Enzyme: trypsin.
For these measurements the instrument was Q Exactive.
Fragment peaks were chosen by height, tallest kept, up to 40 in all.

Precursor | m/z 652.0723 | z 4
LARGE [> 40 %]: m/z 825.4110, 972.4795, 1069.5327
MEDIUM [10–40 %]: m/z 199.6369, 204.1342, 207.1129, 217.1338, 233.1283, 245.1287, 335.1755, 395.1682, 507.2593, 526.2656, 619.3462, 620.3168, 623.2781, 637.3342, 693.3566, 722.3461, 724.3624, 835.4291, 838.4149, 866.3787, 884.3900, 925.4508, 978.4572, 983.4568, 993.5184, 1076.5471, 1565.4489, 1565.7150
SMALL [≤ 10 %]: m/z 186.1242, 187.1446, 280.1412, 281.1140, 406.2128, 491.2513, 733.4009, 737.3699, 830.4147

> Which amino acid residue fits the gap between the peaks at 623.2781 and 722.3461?
The spacing of 99.0680 matches valine (V), whose residue mass is 99.0684.

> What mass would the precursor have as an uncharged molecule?
Using (m/z − 1.00728) × 4, the mass is 2604.260 Da.

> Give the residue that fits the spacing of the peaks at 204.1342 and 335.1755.
Gap 131.0413: methionine (M), residue mass 131.0405.

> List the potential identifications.
AAHDIDVIHWLANSHSTMVTAMGK
Chance of being right: 99%
Could also be: nothing close

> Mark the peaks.
204.13 (y2), 335.18 (y3), 406.21 (y4), 507.26 (y5), 737.37 (y7), 838.41 (y8), 925.45 (y9), 724.36 (y14²⁺), 280.14 (b3), 395.17 (b4), 623.28 (b6), 722.35 (b7), 835.43 (b8), 186.12 (y2-H2O), 245.13 (y5-H2O²⁺)
Looks chimeric with: SFPFTSYEIGR, 2+, precursor 652.32. Ions: 637.33 (y5), 825.41 (y7), 972.48 (y8), 1069.53 (y9)